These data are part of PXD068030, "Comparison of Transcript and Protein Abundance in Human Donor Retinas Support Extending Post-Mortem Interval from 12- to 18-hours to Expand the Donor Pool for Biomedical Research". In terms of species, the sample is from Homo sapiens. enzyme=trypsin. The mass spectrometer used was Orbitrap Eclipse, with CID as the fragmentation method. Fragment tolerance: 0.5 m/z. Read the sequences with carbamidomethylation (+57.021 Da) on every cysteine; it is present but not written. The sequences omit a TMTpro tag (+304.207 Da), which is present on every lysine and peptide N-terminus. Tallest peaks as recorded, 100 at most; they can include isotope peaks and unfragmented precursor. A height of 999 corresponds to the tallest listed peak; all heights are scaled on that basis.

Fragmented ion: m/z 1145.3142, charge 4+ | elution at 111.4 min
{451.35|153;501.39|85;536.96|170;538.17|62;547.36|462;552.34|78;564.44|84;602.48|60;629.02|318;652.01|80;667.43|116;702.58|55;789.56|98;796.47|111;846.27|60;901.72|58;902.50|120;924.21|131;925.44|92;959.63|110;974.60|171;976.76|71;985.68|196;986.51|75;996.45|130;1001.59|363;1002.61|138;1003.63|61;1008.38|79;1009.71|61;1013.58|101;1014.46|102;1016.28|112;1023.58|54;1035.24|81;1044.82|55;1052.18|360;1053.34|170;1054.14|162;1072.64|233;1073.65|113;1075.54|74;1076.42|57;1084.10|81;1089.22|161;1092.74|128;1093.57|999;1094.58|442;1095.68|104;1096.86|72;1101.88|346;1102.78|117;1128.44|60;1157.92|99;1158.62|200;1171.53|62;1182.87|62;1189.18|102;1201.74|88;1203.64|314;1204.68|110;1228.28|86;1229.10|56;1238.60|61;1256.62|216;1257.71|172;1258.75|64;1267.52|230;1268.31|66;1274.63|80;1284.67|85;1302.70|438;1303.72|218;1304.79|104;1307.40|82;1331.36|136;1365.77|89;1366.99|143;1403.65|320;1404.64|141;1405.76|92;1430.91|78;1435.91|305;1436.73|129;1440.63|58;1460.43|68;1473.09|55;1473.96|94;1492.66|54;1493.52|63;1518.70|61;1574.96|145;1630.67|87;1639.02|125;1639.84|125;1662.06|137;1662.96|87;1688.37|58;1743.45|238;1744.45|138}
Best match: QLQDLVAMVQDDDAAQGVISASASNLDDFYPAEEDTK (firm, 99%)
Calculated monoisotopic mass: 4577.2252 Da | Explained intensity: 63% | Precursor neutral mass: 4577.228 Da
Labelled peaks: 451.35 (y1) | 547.36 (y7(2+)) | 552.34 (y2) | 629.02 (y8(2+)) | 667.43 (y3) | 702.58 (y9(2+)) | 789.56 (b4) | 796.47 (y4) | 902.50 (b5) | 925.44 (y5) | 974.60 (y14(2+)) | 996.45 (y6) | 1001.59 (b6) | 1002.61 (b6 iso1) | 1052.18 (b17(2+)) | 1072.64 (b7) | 1073.65 (b7 iso1) | 1075.54 (y7-18) | 1076.42 (y7-18 iso1) | 1089.22 (y17(2+)) | 1092.74 (b18-18(2+)) | 1093.57 (y7) | 1094.58 (y7 iso1) | 1101.88 (b18(2+)) | 1189.18 (y19(2+)) | 1201.74 (b20(2+)) | 1203.64 (b8) | 1204.68 (b8 iso1) | 1228.28 (b21-18(2+)) | 1256.62 (y8) | 1257.71 (y8 iso1) | 1284.67 (b9-18) | 1302.70 (b9) | 1303.72 (b9 iso1) | 1307.40 (b23-18(2+)) | 1331.36 (y22(2+)) | 1366.99 (y23(2+)) | 1403.65 (y9) | 1404.64 (y9 iso1) | 1430.91 (b10) | 1518.70 (y10) | 1574.96 (y27(2+)) | 1639.02 (y28(2+)) | 1662.06 (b29(2+)) | 1688.37 (y29(2+)) | 1743.45 (b30(2+))